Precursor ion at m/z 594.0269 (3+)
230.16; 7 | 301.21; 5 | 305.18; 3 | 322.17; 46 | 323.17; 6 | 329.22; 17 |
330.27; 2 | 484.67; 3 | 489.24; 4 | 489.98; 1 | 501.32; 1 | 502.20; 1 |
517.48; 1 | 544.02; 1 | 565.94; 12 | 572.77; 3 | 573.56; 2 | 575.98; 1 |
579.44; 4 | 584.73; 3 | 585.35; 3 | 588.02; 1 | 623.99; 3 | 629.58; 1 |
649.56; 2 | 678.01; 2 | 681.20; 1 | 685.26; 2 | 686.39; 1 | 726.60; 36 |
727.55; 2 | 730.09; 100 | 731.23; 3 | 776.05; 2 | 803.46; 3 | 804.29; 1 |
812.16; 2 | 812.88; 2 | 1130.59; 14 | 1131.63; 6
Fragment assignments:
a1: 301.21
y2-NH3: 305.18
y2: 322.17
b1: 329.22
y11 3+: 484.67
b5 2+: 489.24
b8 2+: 623.99
y11 2+: 726.60
b10 2+: 730.09
Candidates: {"(+229.16)-VPPPK(+229.16)PATPDFR": 0.99}
Theoretical neutral mass: 1779.0449 Da | Precursor mass error: +7.8 ppm | Backbone bonds with an ion: 4 of 11 | Protein's organism: Homo sapiens | Stretches of unproven order: P2-K5, P6-T8, P9-D10, F11-R12

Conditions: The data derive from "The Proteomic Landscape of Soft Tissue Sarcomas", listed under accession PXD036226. The analysed material came from Homo sapiens. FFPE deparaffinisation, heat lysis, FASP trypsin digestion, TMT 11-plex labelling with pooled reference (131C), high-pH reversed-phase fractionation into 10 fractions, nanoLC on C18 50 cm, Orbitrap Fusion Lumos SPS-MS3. Sample details: material: formalin-fixed paraffin-embedded tumour tissue; clinical group: soft tissue sarcoma; mixed: 10 sarcoma patient samples plus pooled reference; fraction: high-pH fraction 05. The sample was digested using trypsin. Acquisition: CID on Orbitrap Fusion Lumos. Expect fragment mass errors of up to 0.5 m/z.